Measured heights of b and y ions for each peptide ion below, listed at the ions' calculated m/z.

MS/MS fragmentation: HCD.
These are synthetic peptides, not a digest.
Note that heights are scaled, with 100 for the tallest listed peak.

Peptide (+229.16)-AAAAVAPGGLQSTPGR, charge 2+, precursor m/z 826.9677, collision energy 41
175.119 20 y1
232.140 1 y2
301.207 59 b1
329.193 34 y3
372.244 61 b2
408.222 3 y8++
430.241 7 y4
443.282 76 b3
514.319 100 b4
517.273 7 y5
613.387 56 b5
645.331 3 y6
684.424 42 b6
758.416 2 y7
815.437 3 y8
838.498 2 b8
872.458 4 y9
895.520 5 b9
969.511 23 y10
1008.604 2 b10
1040.548 13 y11
1139.617 7 y12
1210.654 7 y13
1281.691 6 y14
1352.728 6 y15
1478.816 2 b15

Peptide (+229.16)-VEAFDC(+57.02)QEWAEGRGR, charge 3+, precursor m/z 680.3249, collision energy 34
175.119 25 y1
194.624 2 y3++
223.135 30 y4++
232.140 16 y2
287.656 3 y5++
323.175 5 y6++
329.239 22 b1
388.242 2 y3
416.215 26 y7++
445.263 13 y4
458.281 49 b2
480.736 3 y8++
529.318 74 b3
544.765 3 y9++
574.306 6 y5
624.781 57 y10++
645.343 11 y6
676.387 38 b4
682.294 2 y11++
755.828 3 y12++
791.414 100 b5
831.422 12 y7
855.868 9 y14++
932.928 9 b14++
951.444 19 b6
960.465 5 y8
1079.503 13 b7
1208.546 18 b8
1248.554 4 y10

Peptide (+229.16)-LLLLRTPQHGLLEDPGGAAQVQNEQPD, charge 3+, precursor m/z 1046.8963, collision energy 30
231.098 26 y2
343.254 2 b1
359.156 3 y3
456.338 2 b2
569.422 1 b3
582.887 3 b8++
651.416 8 b9++
679.927 5 b10++
682.506 1 b4
730.300 1 y6
736.469 11 b11++
793.011 10 b12++
838.608 1 b5
857.532 17 b13++
915.046 100 b14++
939.655 2 b6
963.572 1 b15++
992.083 5 b16++
1020.594 9 b17++
1056.112 15 b18++
1091.631 21 b19++
1155.660 32 b20++
1164.767 2 b8
1205.194 21 b21++
1269.224 12 b22++
1301.826 2 b9
1310.597 8 y13
1326.245 5 b23++
1390.766 10 b24++
1454.796 9 b25++
1585.015 1 b12
1714.058 1 b13
1829.085 8 b14

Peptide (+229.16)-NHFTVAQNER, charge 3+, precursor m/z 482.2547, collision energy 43
175.119 31 y1
241.140 24 b2++
304.162 6 y2
314.674 6 b3++
344.213 97 b1
365.198 8 b4++
418.204 9 y3
481.272 100 b2
546.263 11 y4
617.300 41 y5
628.340 6 b3
716.369 21 y6
729.388 2 b4
817.416 18 y7
828.457 1 b5

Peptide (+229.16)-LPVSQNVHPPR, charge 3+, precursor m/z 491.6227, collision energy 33
175.119 33 y1
253.645 18 y4++
272.172 9 y2
303.180 3 y5++
343.254 46 b1
360.201 2 y6++
369.224 100 y3
467.746 4 y8++
506.283 52 y4
539.375 40 b3
552.822 9 b8++
565.807 11 y10++
605.352 11 y5
626.407 18 b4
719.395 17 y6
754.466 18 b5
847.453 3 y7
868.509 35 b6
934.485 5 y8
967.577 18 b7